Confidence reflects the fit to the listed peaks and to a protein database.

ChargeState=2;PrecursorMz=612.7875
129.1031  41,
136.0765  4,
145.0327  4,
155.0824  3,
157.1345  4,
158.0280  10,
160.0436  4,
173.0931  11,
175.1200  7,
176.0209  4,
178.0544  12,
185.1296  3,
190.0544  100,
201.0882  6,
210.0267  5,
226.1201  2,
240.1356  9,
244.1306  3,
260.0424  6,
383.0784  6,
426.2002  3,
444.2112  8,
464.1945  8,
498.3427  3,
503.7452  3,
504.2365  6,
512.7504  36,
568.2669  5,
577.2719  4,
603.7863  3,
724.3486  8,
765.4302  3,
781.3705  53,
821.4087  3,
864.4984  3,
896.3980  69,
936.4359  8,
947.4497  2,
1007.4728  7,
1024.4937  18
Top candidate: AEKDGLFC(cam)ER
Assignment confidence: 99%
Other possibilities: n/a
Modified residues: carbamidomethylation on C8; Molecular formula: C51H81N15O18S; Monoisotopic mass: 1223.5605 Da; Precursor error: -0.0 ppm; Matched intensity: 52%; Bond coverage: 7 of 9; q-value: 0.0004; Protein: DNA-directed RNA polymerase subunit beta' (rpoC, Q1Q127); Position in protein: 46-55; Precursor neutral mass: 1223.560 Da
Assignments:
129.1031  41 "?",
136.0765  4 "?",
145.0327  4 "?",
155.0824  3 "?",
157.1345  4 "?",
158.0280  10 "?",
160.0436  4 "?",
173.0931  11 "a2",
175.1200  7 "y1",
176.0209  4 "?",
178.0544  12 "?",
185.1296  3 "?",
190.0544  100 "?",
201.0882  6 "b2",
210.0267  5 "?",
226.1201  2 "?",
240.1356  9 "?",
244.1306  3 "internal KD",
260.0424  6 "?",
383.0784  6 "?",
426.2002  3 "b4-H2O",
444.2112  8 "b4",
464.1945  8 "y3",
498.3427  3 "?",
503.7452  3 "y8-H2O²⁺",
504.2365  6 "y8-NH3²⁺",
512.7504  36 "y8²⁺",
568.2669  5 "y9-H2O²⁺",
577.2719  4 "y9²⁺",
603.7863  3 "parent-H2O²⁺",
724.3486  8 "y5",
765.4302  3 "?",
781.3705  53 "y6",
821.4087  3 "?",
864.4984  3 "?",
896.3980  69 "y7",
936.4359  8 "?",
947.4497  2 "?",
1007.4728  7 "y8-NH3",
1024.4937  18 "y8"

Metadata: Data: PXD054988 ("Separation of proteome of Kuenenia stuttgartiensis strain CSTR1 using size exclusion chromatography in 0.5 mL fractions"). This one is from Candidatus Kuenenia stuttgartensis. Sample details: run type: fraction series; strain: CSTR1; material: cell extract; extract: size exclusion fraction F4 (0.5 mL); fraction: F4. Proteolysis was carried out with trypsin. The mass spectrometer used was Orbitrap Fusion, with HCD as the fragmentation method.